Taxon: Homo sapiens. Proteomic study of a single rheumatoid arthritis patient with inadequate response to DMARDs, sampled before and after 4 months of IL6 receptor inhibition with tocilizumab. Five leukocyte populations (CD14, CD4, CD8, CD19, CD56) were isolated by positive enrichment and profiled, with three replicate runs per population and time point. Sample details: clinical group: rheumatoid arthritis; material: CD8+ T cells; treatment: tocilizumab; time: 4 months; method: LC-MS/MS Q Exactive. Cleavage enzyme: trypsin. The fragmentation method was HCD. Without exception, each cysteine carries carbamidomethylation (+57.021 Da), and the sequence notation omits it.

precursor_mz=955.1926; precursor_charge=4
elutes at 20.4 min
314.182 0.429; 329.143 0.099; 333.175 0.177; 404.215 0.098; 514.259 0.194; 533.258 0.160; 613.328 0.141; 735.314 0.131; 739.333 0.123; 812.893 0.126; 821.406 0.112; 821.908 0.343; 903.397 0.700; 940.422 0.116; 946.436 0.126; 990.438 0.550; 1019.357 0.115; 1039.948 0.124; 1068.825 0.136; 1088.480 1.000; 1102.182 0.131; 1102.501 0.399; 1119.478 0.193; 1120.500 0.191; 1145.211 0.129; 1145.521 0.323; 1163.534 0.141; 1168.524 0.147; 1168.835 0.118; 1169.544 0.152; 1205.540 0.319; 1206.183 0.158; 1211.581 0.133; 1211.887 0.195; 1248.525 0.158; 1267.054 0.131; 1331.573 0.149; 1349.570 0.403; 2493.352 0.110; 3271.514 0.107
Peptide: GKQAEVANQETKEDLPAENGETKTEESPASDEAGEK isolated at M+1 - 90%
Modified residues: none
Formula: C155H250N44O68
Cleavages seen: 16 of 35
Neutral mass: 3816.741 Da (M+1 peak)
Order taken from the database: G1-Q3, A4-E5, A7-K12, E13-L15, A17-T22, P28-A29, S30-D31, G34-K36
Peak assignments: 314.182 is b3 | 329.143 is internal QAE | 333.175 is y3 | 404.215 is y4 | 514.259 is b5 | 533.258 is y5 | 613.328 is b6 | 735.314 is y7 | 739.333 is y14++ | 812.893 is b15-NH3++ | 821.406 is b15++ | 821.908 is b15++ 13C | 903.397 is y9 | 990.438 is y10 | 1039.948 is y20++ | 1068.825 is y30+++ | 1088.480 is y21++ | 1119.478 is y11 | 1168.524 is y33+++ | 1248.525 is y12 | 1267.054 is y24++ | 1331.573 is y13-H2O | 1349.570 is y13